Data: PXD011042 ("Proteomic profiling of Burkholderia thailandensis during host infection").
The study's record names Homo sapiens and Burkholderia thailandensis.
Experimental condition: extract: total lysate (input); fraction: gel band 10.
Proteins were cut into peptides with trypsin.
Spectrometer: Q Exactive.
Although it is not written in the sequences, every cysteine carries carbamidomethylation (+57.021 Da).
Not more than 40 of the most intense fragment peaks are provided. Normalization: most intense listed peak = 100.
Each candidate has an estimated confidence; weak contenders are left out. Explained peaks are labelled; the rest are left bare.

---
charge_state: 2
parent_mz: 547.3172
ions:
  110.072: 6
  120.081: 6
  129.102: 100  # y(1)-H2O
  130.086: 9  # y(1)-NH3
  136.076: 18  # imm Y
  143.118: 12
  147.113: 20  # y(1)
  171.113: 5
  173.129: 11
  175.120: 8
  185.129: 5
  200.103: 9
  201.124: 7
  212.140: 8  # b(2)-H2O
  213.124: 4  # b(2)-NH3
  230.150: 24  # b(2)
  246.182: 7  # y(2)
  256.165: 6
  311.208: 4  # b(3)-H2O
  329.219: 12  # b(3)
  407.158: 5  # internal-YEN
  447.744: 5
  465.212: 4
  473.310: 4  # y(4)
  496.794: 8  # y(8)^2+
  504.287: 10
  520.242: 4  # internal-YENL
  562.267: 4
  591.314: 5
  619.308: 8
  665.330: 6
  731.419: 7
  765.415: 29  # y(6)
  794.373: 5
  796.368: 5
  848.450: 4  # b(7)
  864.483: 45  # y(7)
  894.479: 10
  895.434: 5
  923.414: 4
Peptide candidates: {"TKVYENLVK": "99%"}
PTMs: none | Molecular formula: C50H84N12O15 | Precursor error: +1.8 ppm | Protein match: DNA-directed RNA polymerase subunit beta (rpoB, Q2SU19) | Organism: Burkholderia thailandensis | Observed mass: 1092.620 Da